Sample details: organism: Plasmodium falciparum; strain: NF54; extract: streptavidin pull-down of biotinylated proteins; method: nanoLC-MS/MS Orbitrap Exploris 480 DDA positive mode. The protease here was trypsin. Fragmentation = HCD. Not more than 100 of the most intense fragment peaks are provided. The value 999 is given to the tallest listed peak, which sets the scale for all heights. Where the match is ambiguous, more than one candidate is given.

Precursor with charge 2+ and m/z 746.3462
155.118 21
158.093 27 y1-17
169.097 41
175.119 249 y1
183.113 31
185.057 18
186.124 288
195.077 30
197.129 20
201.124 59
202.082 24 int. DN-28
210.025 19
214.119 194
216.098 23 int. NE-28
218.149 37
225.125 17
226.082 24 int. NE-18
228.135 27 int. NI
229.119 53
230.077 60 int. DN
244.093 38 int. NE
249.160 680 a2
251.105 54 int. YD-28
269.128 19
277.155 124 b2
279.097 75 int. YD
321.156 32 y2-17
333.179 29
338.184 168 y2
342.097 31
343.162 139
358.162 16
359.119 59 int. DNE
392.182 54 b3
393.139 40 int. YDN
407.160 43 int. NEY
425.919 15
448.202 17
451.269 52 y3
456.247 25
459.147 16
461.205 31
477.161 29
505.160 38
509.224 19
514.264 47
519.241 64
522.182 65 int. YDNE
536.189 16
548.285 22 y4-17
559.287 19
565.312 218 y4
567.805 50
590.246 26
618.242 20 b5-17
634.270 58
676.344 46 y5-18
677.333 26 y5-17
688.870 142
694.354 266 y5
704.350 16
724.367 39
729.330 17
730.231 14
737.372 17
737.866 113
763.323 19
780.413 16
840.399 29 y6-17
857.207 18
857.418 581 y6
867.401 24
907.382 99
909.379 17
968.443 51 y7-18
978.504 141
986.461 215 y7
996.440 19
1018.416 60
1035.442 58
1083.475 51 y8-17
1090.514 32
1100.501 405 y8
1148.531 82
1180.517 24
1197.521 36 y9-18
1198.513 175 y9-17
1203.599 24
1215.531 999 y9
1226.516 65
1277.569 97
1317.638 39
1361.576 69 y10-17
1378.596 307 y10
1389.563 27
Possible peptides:
1. IYDNEYENIYR (99%)
Formula: C67H94N16O23
Monoisotopic mass: 1490.6678 Da
Explained intensity: 66%
Bond coverage: 10 of 10
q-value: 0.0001
Precursor neutral mass: 1490.678 Da
Residues the ladder does not order: none